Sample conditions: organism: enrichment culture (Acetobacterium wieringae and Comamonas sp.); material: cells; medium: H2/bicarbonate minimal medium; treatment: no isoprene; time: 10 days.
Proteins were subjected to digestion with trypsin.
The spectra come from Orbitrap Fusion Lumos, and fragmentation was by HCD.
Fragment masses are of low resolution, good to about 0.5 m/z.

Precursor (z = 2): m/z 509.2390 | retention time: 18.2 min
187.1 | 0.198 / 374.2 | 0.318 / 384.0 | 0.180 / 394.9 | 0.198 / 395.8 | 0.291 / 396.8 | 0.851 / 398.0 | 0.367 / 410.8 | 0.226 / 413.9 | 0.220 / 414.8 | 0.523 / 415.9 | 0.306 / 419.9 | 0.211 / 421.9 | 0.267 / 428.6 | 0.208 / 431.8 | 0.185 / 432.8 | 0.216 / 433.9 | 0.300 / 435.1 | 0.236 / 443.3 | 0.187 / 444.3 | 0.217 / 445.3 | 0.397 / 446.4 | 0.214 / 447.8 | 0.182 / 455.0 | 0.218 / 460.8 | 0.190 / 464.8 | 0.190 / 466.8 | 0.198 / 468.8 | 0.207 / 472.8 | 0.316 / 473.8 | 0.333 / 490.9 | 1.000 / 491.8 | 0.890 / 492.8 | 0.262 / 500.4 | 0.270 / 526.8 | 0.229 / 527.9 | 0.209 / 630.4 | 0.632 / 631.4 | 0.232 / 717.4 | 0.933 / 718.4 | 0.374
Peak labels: 374.2 is y4; 445.3 is y5 +A; 630.4 is y7 +GQ; 717.4 is y8 +S; 500.4 is precursor-H2O^2+; 631.4 is y7 iso1; 718.4 is y8 iso1
Peptide: GGGESGQAGAAR
P(correct): 90%
Alternatives: none
Precursor error: -0.1 ppm
Bonds covered: 4 of 11
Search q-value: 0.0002
Neutral mass: 1016.463 Da
Order taken from the database: G1-E4, G6-Q7, G9-R12